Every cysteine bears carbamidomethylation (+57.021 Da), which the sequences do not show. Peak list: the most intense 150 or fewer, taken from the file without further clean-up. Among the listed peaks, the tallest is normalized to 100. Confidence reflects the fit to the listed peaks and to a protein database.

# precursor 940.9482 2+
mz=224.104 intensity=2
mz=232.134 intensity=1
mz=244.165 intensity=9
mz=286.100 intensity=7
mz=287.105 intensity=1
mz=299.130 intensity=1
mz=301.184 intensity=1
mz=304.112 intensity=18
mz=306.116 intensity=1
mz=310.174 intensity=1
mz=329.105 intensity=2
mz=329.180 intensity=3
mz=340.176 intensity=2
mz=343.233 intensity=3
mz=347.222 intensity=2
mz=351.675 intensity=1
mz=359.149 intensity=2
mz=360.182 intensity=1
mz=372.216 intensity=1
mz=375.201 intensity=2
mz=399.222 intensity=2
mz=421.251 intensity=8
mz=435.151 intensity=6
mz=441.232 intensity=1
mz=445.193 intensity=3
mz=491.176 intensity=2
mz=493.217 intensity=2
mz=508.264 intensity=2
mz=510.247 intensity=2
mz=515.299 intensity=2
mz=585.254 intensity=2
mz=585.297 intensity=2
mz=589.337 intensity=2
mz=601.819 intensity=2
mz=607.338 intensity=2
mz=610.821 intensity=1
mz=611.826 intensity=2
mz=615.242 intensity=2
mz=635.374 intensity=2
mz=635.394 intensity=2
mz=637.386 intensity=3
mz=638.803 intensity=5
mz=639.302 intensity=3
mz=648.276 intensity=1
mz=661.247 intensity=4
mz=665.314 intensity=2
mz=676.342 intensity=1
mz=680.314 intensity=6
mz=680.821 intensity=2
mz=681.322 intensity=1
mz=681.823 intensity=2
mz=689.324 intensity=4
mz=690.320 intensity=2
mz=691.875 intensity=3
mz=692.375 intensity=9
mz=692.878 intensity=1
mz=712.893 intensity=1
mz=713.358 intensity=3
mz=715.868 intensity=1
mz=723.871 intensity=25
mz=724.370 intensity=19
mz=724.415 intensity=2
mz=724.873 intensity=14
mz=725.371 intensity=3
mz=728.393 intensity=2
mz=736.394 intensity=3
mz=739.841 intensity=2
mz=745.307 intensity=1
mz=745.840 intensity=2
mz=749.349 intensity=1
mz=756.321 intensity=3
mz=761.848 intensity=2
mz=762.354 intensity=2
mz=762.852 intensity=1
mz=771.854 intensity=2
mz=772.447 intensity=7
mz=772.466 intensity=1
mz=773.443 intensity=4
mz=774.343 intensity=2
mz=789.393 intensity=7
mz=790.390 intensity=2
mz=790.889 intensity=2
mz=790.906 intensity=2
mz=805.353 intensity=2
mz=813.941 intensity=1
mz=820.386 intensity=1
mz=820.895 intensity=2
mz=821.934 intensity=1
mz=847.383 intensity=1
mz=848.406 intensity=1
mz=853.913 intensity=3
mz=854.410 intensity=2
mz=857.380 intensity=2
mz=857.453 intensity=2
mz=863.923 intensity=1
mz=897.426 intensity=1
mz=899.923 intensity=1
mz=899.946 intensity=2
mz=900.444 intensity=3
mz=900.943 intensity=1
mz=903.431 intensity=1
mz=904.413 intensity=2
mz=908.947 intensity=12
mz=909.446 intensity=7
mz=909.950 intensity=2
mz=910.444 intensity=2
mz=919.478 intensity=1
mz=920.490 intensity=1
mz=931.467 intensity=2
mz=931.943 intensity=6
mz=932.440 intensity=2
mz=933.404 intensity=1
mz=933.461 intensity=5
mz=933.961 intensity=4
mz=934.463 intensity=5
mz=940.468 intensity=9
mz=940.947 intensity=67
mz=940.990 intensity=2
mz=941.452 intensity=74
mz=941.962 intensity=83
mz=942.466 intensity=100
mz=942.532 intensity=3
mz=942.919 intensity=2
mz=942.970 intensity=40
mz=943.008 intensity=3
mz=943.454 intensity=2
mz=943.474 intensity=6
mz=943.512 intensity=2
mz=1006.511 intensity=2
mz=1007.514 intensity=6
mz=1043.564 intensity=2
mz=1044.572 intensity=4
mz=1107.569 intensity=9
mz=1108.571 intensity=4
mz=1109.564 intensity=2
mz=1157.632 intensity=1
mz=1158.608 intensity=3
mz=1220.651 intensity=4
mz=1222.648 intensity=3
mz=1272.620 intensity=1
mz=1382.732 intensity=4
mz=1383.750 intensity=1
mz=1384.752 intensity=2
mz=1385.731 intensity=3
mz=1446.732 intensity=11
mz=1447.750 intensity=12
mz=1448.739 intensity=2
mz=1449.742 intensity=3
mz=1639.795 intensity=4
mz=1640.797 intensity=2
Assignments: 421.251 = y3+ +FVR, 635.394 = y5+ +TL, 772.447 = y6+ +H, 919.478 = y7+ +M(ox), 1006.511 = y8+ +S, 1107.569 = y9+ +T, 1220.651 = y10+ +L, 610.821 = y10++, 1446.732 = y12+ +PE, 723.871 = y12++, 789.393 = y13++ +M, 853.913 = y14++ +E, 897.426 = y15++ +S, 304.112 = b3+ +SSE, 435.151 = b4+ +M, 661.247 = b6+ +PE, 774.343 = b7+ +L, 1043.564 = y9-CH4SO+, 601.819 = y10-H2O++, 1382.732 = y12-CH4SO+, 691.875 = y12-CH4SO++, 286.100 = b3-H2O+, 756.321 = b7-H2O+, 857.380 = b8-H2O+, 908.947 = parent-CH4SO++, 931.943 = parent-H2O++, 940.947 = parent++, 441.232 = int(PELT), 287.105 = b3-H2O+ 13C, 724.370 = y12++ 13C, 724.873 = y12++ 13C2, 725.371 = y12++ 13C3, 854.410 = y14++ 13C, 909.446 = parent-CH4SO++ 13C, 909.950 = parent-CH4SO++ 13C2, 910.444 = parent-CH4SO++ 13C3, 932.440 = parent-H2O++ 13C, 941.452 = parent++ 13C, 941.962 = parent++ 13C2, 942.466 = parent++ 13C3, 1108.571 = y9+ 13C
Likeliest peptide: SSEMPELTSM(ox)HTLFVR
Confidence in the match: 99%
Chemical formula: C80H129N21O27S2; Calculated mass: 1879.8808 Da; Precursor error: +0.5 ppm; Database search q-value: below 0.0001; Measured neutral mass: 1879.882 Da; Residues whose order the peaks leave open: P5-E6, T12-L13, F14-R16

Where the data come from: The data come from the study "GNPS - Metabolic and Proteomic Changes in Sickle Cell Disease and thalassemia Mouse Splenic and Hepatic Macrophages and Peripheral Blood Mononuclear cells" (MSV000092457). Species of origin: Mus musculus. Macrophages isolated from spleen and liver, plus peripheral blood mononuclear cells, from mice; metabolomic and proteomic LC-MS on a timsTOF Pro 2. Experimental condition: material: spleen macrophages; health: beta-thalassemia; genotype: Hbbth3/+ (heterozygous beta1/beta2 globin deletion). The proteins had been digested by trypsin. The peptides were measured on timsTOF Pro 2.